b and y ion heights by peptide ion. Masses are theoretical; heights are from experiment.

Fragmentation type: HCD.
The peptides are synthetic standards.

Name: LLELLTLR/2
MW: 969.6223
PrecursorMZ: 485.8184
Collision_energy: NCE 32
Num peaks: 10
175.119 80 y1
227.175 290 b2
288.203 40 y2
356.218 120 b3
389.251 150 y3
469.302 20 b4
502.335 230 y4
615.419 340 y5
744.461 999 y6
857.545 180 y7

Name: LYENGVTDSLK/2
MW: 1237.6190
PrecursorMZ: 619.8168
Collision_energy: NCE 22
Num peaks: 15
147.113 103 y1
277.155 723 b2
347.229 34 y3
406.197 172 b3
462.256 69 y4
481.743 103 y9++
520.240 69 b4
563.304 379 y5
662.372 103 y6
676.330 34 b6
719.393 241 y7
833.436 448 y8
962.479 999 y9
1092.521 34 b10
1125.542 138 y10

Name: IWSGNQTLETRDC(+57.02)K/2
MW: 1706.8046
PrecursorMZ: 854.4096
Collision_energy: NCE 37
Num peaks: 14
147.113 60 y1
300.171 290 b2
307.143 370 y2
578.271 70 y4
679.319 470 y5
704.828 60 y12++
797.868 70 y13++
808.362 330 y6
921.446 400 y7
1022.494 529 y8
1150.552 260 y9
1264.595 110 y10
1321.616 220 y11
1408.649 999 y12

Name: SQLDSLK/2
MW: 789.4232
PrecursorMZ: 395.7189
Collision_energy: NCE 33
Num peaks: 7
147.113 559 y1
216.098 579 b2
260.197 250 y2
347.229 509 y3
462.256 440 y4
575.340 999 y5
703.398 40 y6

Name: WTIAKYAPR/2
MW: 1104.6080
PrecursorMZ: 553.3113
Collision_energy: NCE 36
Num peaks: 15
175.119 130 y1
272.172 140 y2
288.134 260 b2
317.687 90 y5++
343.209 180 y3
353.206 110 y6++
401.218 10 b3
409.748 80 y7++
460.272 140 y8++
472.255 10 b4
506.272 709 y4
634.367 460 y5
705.404 999 y6
818.488 679 y7
919.536 360 y8